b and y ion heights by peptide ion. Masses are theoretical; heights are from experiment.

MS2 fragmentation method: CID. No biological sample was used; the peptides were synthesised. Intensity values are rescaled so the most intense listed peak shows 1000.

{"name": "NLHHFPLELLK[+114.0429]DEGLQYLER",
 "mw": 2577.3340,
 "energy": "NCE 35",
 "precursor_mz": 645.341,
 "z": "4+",
 "mass": [183.100, 217.112, 228.134, 249.463, 287.157, 290.658, 304.162, 325.164, 330.171, 354.687, 365.193, 373.690, 405.561, 411.229, 417.246, 430.232, 439.740, 455.565, 486.273, 493.260, 494.754, 502.252, 504.261, 524.616, 530.954, 551.296, 561.775, 567.630, 573.969, 580.309, 586.637, 607.838, 611.663, 624.332, 649.320, 667.018, 682.844, 693.037, 708.367, 721.372, 728.907, 738.723, 739.386, 746.373, 759.067, 784.410, 786.420, 795.928, 802.081, 821.452, 822.104, 850.941, 859.457, 860.449, 878.473, 879.452, 916.991, 935.994, 965.518, 988.500, 1000.023, 1007.516, 1039.052, 1081.555, 1101.584, 1107.581, 1122.543, 1214.668],
 "ab": [10, 10, 30, 10, 20, 40, 120, 40, 20, 60, 80, 220, 20, 40, 330, 370, 20, 10, 130, 10, 890, 150, 50, 70, 80, 900, 140, 120, 10, 840, 70, 400, 20, 230, 110, 150, 1000, 120, 530, 90, 280, 50, 630, 40, 40, 620, 170, 760, 30, 70, 90, 100, 390, 630, 170, 220, 110, 150, 100, 140, 200, 70, 30, 60, 60, 10, 70, 30],
 "ion": ["b3++", "b5+++", "b2+", "b6+++", "b7+++", "y4++", "y2+", "b5++", "b8+++", "y5++", "b3+", "b6++", "b10+++", "y6++", "y3+", "b7++", "y7++", "y10+++", "b11+++", "y11+++", "b8++", "b4+", "y8++", "b12+++", "y12+++", "b9++", "y9++", "b13+++", "y13+++", "y4+", "b14+++", "b10++", "y14+++", "b15+++", "b5+", "b16+++", "y10++", "y16+++", "y5+", "b17+++", "b11++", "y17+++", "y11++", "b6+", "b18+++", "y18+++", "b12++", "y12++", "b19+++", "y6+", "y19+++", "b13++", "b7+", "y13++", "y7+", "b14++", "y14++", "b15++", "y15++", "b8+", "b16++", "y8+", "y16++", "b17++", "b9+", "y17++", "y9+", "b10+"]}

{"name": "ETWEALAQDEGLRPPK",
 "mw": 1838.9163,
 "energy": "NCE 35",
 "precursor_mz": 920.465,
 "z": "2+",
 "mass": [341.218, 456.251, 497.319, 546.219, 555.799, 610.404, 612.341, 617.257, 647.859, 667.425, 712.381, 730.341, 750.360, 796.468, 798.886, 801.378, 805.420, 847.413, 855.944, 911.495, 929.436, 1039.553, 1044.463, 1110.590, 1173.506, 1223.674, 1230.527, 1294.711, 1343.611, 1423.754, 1499.713, 1693.818],
 "ab": [190, 10, 150, 20, 40, 30, 40, 40, 60, 230, 180, 80, 20, 400, 20, 90, 110, 30, 120, 1000, 20, 270, 60, 480, 40, 210, 20, 170, 30, 40, 510, 20],
 "ion": ["y3+", "y8++", "y4+", "b4+", "y10++", "y5+", "y11++", "b5+", "y12++", "y6+", "y13++", "b6+", "b13++", "y7+", "b14++", "b7+", "y14++", "b15++", "y15++", "y8+", "b8+", "y9+", "b9+", "y10+", "b10+", "y11+", "b11+", "y12+", "b12+", "y13+", "b13+", "b15+"]}

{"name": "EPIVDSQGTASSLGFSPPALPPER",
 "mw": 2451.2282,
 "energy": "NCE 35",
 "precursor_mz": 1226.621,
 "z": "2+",
 "mass": [498.267, 611.351, 641.314, 682.388, 769.373, 779.441, 876.494, 927.442, 949.984, 963.526, 998.479, 1007.497, 1085.511, 1110.594, 1167.616, 1172.543, 1280.700, 1285.627, 1342.649, 1367.732, 1454.764, 1489.717, 1525.801, 1576.749, 1626.849, 1683.870, 1898.961, 1954.976],
 "ab": [650, 70, 20, 20, 10, 50, 1000, 20, 10, 590, 40, 10, 20, 70, 300, 20, 90, 40, 20, 90, 180, 70, 70, 110, 30, 70, 20, 100],
 "ion": ["y4+", "y5+", "b6+", "y6+", "b7+", "y7+", "y8+", "b9+", "y19++", "y9+", "b10+", "y20++", "b11+", "y10+", "y11+", "b12+", "y12+", "b13+", "b14+", "y13+", "y14+", "b15+", "y15+", "b16+", "y16+", "y17+", "y19+", "b20+"]}

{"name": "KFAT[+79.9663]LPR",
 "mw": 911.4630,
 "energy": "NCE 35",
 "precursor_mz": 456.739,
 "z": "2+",
 "mass": [175.119, 264.615, 272.172, 276.171, 283.639, 319.157, 347.208, 369.683, 385.256, 392.691, 528.222, 566.270, 637.307, 641.306, 738.359, 784.375],
 "ab": [170, 10, 700, 170, 20, 20, 140, 120, 1000, 150, 100, 50, 280, 160, 40, 790],
 "ion": ["y1+", "b4++", "y2+", "b2+", "y4++", "y5++", "b3+", "b6++", "y3+", "y6++", "b4+", "y4+", "y5+", "b5+", "b6+", "y6+"]}

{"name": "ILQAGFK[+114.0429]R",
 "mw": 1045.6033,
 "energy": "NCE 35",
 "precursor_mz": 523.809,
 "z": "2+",
 "mass": [175.119, 227.175, 311.177, 355.234, 410.725, 417.257, 426.271, 436.753, 467.267, 483.293, 564.325, 621.347, 630.361, 692.384, 820.442, 872.499, 933.526],
 "ab": [140, 250, 30, 280, 580, 250, 210, 100, 1000, 300, 250, 620, 310, 840, 490, 110, 50],
 "ion": ["y1+", "b2+", "y4++", "b3+", "y6++", "y2+", "b4+", "b7++", "y7++", "b5+", "y3+", "y4+", "b6+", "y5+", "y6+", "b7+", "y7+"]}

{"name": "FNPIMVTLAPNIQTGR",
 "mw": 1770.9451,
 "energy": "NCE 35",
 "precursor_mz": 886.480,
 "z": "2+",
 "mass": [461.247, 472.255, 603.296, 702.364, 755.924, 785.426, 803.412, 856.464, 916.496, 969.548, 987.533, 1070.595, 1169.664, 1300.704, 1311.713, 1439.771],
 "ab": [20, 10, 30, 110, 170, 1000, 70, 660, 210, 280, 480, 230, 80, 50, 20, 10],
 "ion": ["y4+", "b4+", "b5+", "b6+", "y14++", "y7+", "b7+", "y8+", "b8+", "y9+", "b9+", "y10+", "y11+", "y12+", "b12+", "b13+"]}

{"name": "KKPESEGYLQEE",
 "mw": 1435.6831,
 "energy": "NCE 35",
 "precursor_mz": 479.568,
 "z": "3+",
 "mass": [148.060, 277.103, 405.162, 460.230, 516.772, 518.246, 580.801, 645.322, 654.801],
 "ab": [100, 170, 40, 90, 230, 20, 930, 1000, 20],
 "ion": ["y1+", "y2+", "y3+", "b8++", "b9++", "y4+", "b10++", "b11++", "y11++"]}

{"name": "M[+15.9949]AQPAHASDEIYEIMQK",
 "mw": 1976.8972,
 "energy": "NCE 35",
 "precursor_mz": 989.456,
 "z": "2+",
 "mass": [347.138, 406.212, 444.191, 515.228, 519.296, 527.268, 584.259, 628.297, 648.339, 652.287, 665.790, 723.324, 730.312, 732.345, 767.864, 786.854, 810.356, 811.402, 816.390, 852.374, 880.420, 915.938, 924.486, 925.383, 1053.529, 1054.426, 1167.510, 1168.555, 1255.588, 1326.625, 1330.573, 1459.616, 1463.683, 1534.721, 1572.700, 1631.773, 1703.740, 1830.869, 1831.799],
 "ab": [197, 182, 45, 136, 167, 45, 45, 61, 167, 227, 273, 227, 318, 167, 61, 197, 76, 379, 1000, 91, 197, 197, 212, 742, 318, 167, 348, 136, 455, 727, 151, 379, 682, 61, 455, 1000, 288, 45, 76],
 "ion": ["b3+", "y3+", "b4+", "b5+", "y4+", "y8++", "b11++", "y10++", "y5+", "b6+", "b12++", "b7+", "b13++", "y12++", "y13++", "b14++", "b8+", "y6+", "y14++", "b15++", "y15++", "y16++", "y7+", "b9+", "y8+", "b10+", "b11+", "y9+", "y10+", "y11+", "b12+", "b13+", "y12+", "y13+", "b14+", "y14+", "b15+", "y16+", "b16+"]}

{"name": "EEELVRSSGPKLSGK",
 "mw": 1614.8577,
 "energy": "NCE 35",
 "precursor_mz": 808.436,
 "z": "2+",
 "mass": [291.166, 388.135, 404.250, 501.219, 558.330, 606.815, 614.872, 629.398, 663.357, 679.394, 686.420, 706.873, 735.383, 743.915, 756.389, 773.452, 843.421, 860.484, 930.453, 987.474, 1016.585, 1084.527, 1115.653, 1212.622, 1325.706, 1469.759],
 "ab": [118, 39, 118, 39, 20, 39, 216, 78, 255, 294, 78, 196, 333, 1000, 137, 78, 78, 118, 118, 196, 98, 39, 59, 294, 196, 20],
 "ion": ["y3+", "b3+", "y4+", "b4+", "y11++", "b11++", "y12++", "y6+", "b12++", "y13++", "y7+", "b13++", "b14++", "y14++", "b6+", "y8+", "b7+", "y9+", "b8+", "b9+", "y10+", "b10+", "y11+", "b11+", "b12+", "b14+"]}

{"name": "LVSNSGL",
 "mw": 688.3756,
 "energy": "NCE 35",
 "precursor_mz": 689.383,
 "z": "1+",
 "mass": [213.160, 276.155, 300.192, 390.198, 414.235, 477.230, 501.267, 558.288, 576.299],
 "ab": [30, 110, 30, 130, 180, 1000, 600, 260, 90],
 "ion": ["b2+", "y3+", "b3+", "y4+", "b4+", "y5+", "b5+", "b6+", "y6+"]}

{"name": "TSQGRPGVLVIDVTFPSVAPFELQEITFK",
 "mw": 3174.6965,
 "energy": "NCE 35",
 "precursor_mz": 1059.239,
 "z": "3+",
 "mass": [395.229, 498.285, 504.274, 508.313, 530.268, 554.827, 577.808, 612.341, 626.335, 627.321, 637.356, 661.853, 684.342, 711.387, 712.399, 754.903, 765.414, 783.411, 785.933, 803.430, 834.459, 876.964, 877.975, 878.498, 896.495, 927.510, 963.028, 995.563, 1007.541, 1011.555, 1034.536, 1091.078, 1108.647, 1140.612, 1149.610, 1154.609, 1197.154, 1206.152, 1223.674, 1246.688, 1251.662, 1270.181, 1275.199, 1322.699, 1323.725, 1334.703, 1391.245, 1421.767, 1423.790, 1441.769, 1494.316, 1508.800, 1570.859, 1605.852, 1752.921, 1754.944, 1854.012, 1925.049],
 "ab": [52, 42, 10, 31, 83, 31, 10, 83, 115, 31, 42, 219, 21, 31, 177, 52, 42, 31, 625, 812, 73, 229, 396, 188, 94, 583, 812, 156, 94, 42, 31, 21, 104, 31, 83, 31, 21, 42, 83, 42, 1000, 21, 21, 865, 865, 42, 62, 52, 146, 42, 21, 73, 323, 854, 52, 31, 31, 31],
 "ion": ["y3+", "b10++", "y8++", "y4+", "b5+", "b11++", "y9++", "b12++", "y10++", "b6+", "y5+", "y11++", "b7+", "y12++", "b14++", "y13++", "y6+", "b8+", "b15++", "y14++", "b16++", "y15++", "b17++", "y7+", "b9+", "b18++", "b19++", "b10+", "y8+", "b20++", "y18++", "y19++", "b11+", "y20++", "b22++", "y9+", "y21++", "b23++", "b12+", "y22++", "y10+", "b24++", "y23++", "y11+", "y24++", "b25++", "b26++", "y12+", "b14+", "b27++", "y27++", "y13+", "b15+", "y14+", "y15+", "b17+", "b18+", "b19+"]}

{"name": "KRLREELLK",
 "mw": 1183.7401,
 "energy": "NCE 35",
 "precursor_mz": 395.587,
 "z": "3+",
 "mass": [130.602, 147.113, 260.197, 277.698, 342.219, 373.281, 406.741, 450.779, 463.283, 519.825, 528.830],
 "ab": [70, 70, 10, 20, 30, 20, 110, 20, 270, 1000, 390],
 "ion": ["y2++", "y1+", "y2+", "b4++", "b5++", "y3+", "b6++", "y7++", "b7++", "b8++", "y8++"]}

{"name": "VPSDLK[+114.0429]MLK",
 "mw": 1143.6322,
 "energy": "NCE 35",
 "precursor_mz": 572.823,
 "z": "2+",
 "mass": [197.128, 260.197, 391.237, 399.187, 431.247, 474.763, 512.271, 523.289, 633.375, 746.459, 754.409, 861.486, 885.450, 948.518, 998.534, 1045.571],
 "ab": [20, 10, 30, 20, 30, 30, 30, 1000, 40, 40, 10, 30, 10, 120, 50, 30],
 "ion": ["b2+", "y2+", "y3+", "b4+", "y6++", "y7++", "b5+", "y8++", "y4+", "y5+", "b6+", "y6+", "b7+", "y7+", "b8+", "y8+"]}

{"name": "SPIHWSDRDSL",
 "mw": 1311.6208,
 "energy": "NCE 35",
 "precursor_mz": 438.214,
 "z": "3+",
 "mass": [132.102, 185.092, 219.134, 311.161, 334.161, 354.677, 412.190, 490.262, 508.233, 547.754, 564.775, 591.270, 605.289, 613.302, 692.321, 878.400],
 "ab": [23, 93, 23, 70, 23, 47, 23, 47, 163, 93, 884, 372, 163, 1000, 140, 93],
 "ion": ["y1+", "b2+", "y2+", "b5++", "y3+", "b6++", "b7++", "y4+", "y8++", "b9++", "y9++", "b10++", "y5+", "y10++", "y6+", "y7+"]}